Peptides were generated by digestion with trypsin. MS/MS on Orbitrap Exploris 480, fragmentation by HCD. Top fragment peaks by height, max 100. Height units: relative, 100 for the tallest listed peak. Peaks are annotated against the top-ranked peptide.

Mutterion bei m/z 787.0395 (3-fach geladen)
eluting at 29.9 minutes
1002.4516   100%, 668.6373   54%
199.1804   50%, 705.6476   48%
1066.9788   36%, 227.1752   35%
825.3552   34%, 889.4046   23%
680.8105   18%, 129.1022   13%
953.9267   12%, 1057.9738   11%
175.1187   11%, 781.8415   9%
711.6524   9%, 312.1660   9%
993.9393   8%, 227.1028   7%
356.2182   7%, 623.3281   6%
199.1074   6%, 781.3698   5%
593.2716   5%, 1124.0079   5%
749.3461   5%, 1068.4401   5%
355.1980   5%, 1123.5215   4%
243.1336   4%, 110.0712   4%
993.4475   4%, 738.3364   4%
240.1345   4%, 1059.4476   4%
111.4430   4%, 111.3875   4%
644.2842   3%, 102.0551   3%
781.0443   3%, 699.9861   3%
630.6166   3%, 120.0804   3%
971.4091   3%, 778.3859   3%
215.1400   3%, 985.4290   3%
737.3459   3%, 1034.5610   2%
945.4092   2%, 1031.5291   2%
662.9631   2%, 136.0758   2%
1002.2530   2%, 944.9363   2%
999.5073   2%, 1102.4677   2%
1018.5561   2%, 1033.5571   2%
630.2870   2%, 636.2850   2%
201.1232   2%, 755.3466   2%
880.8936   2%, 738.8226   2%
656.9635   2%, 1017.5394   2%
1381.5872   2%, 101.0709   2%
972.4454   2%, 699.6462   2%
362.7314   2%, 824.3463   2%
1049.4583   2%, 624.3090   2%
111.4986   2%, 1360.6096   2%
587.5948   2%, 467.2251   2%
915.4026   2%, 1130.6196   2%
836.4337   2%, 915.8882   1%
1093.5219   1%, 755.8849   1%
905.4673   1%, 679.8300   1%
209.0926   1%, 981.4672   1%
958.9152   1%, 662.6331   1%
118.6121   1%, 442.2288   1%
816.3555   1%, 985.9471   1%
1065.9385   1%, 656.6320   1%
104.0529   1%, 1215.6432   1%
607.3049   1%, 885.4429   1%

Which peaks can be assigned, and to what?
[(175.1187, "y1 +R"), (467.2251, "y3 +YE"), (623.3281, "y4 +R"), (312.1660, "y4(2+)"), (1360.6096, "y10"), (680.8105, "y10(2+)"), (781.8415, "y12(2+) +SD"), (825.3552, "y13(2+) +S"), (889.4046, "y14(2+) +K"), (953.9267, "y15(2+) +E"), (1002.4516, "y16(2+) +P"), (668.6373, "y16(3+)"), (1066.9788, "y17(2+) +E"), (711.6524, "y17(3+)"), (1123.5215, "y18(2+) +I"), (749.3461, "y18(3+)"), (227.1752, "b2 +II"), (356.2182, "b3 +E"), (999.5073, "b9"), (971.4091, "y7-NH3"), (816.3555, "y13-H2O(2+)"), (880.8936, "y14-NH3(2+)"), (945.4092, "y15-NH3(2+)"), (993.4475, "y16-H2O(2+)"), (993.9393, "y16-NH3(2+)"), (1057.9738, "y17-H2O(2+)"), (199.1804, "a2"), (781.0443, "prec-H2O(3+)"), (781.3698, "prec-NH3(3+)"), (199.1074, "internal-EP-CO"), (209.0926, "internal-EP-H2O"), (215.1400, "internal-IE-CO"), (227.1028, "internal-EP"), (243.1336, "internal-IE"), (355.1980, "internal-PEK"), (442.2288, "internal-PEKS"), (644.2842, "internal-PEKSSD"), (101.0709, "Imm-Q"), (102.0551, "Imm-E"), (104.0529, "Imm-M"), (120.0804, "Imm-F"), (136.0758, "Imm-Y")]

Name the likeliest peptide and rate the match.
#1 IIEPEKSSDLQMFCDRYER (0.99)